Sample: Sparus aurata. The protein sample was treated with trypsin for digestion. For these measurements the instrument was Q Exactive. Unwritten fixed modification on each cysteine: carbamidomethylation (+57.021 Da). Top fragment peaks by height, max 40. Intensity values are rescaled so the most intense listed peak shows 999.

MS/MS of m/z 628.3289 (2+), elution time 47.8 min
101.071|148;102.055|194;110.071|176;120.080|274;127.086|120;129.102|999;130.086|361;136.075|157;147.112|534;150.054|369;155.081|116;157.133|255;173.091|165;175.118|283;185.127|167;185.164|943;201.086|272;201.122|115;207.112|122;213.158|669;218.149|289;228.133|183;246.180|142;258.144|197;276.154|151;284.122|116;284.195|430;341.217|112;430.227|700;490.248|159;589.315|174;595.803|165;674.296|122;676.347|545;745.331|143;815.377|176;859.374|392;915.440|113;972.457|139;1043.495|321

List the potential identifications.
VIAINAEDPDAK - 0.99

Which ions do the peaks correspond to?
129.10 is y1-H2O, 185.16 is a2, 430.23 is y4, 213.16 is b2, 147.11 is y1, 284.20 is b3, 859.37 is y8, 130.09 is y1-NH3, 1043.50 is y10, 218.15 is y2, 201.09 is int(AE), 157.13 is int(IA-CO), 102.06 is imm(E), 228.13 is int(IN), 185.13 is int(IA), 173.09 is int(AE-CO), 745.33 is y7, 972.46 is y9, 674.30 is y6, 284.12 is int(PDA), 201.12 is y2-NH3